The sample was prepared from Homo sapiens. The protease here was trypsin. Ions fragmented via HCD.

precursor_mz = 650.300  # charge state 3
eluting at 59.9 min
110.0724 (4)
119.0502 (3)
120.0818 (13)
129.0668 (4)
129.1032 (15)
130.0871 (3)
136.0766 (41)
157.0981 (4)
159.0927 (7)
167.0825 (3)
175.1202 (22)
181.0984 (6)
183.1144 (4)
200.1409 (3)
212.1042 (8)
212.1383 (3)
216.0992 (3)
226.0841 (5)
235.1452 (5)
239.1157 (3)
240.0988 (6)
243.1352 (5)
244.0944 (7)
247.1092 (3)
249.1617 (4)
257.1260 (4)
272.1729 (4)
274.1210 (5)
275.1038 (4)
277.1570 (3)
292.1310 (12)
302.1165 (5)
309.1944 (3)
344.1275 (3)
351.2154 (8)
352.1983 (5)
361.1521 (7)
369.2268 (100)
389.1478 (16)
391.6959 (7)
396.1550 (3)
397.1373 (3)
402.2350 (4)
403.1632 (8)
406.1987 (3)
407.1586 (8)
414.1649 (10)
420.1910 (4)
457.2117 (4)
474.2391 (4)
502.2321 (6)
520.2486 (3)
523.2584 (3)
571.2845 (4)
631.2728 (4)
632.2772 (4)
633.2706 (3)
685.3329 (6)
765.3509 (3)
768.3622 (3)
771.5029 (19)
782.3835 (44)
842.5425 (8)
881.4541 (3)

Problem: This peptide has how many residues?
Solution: 16 residues in total.

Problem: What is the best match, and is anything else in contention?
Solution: {"ENYLEYQQVPNSDPPR": "high, 90%"}

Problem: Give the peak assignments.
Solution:
369.2268  y3
782.3835  y7
136.0766  imm(Y)
175.1202  y1
389.1478  b3-H2O
292.1310  int. YQ
414.1649  int. PNSD
212.1042  int. PN
351.2154  y3-H2O
407.1586  b3
391.6959  y7++
244.0944  b2
502.2321  b4-H2O
685.3329  y6
226.0841  b2-H2O
243.1352  int. LE
352.1983  y3-NH3
420.1910  int. YQQ
272.1729  y2
257.1260  int. QQ
571.2845  y5
249.1617  int. YL-CO
631.2728  b5-H2O
406.1987  int. YLE
520.2486  b4
881.4541  y8
277.1570  int. YL
216.0992  a2
765.3509  y7-NH3

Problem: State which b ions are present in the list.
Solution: b2, b3 and b4.

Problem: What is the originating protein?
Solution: Melanoma-associated antigen B10 (MAGEB10, Q96LZ2), residues 255 to 270.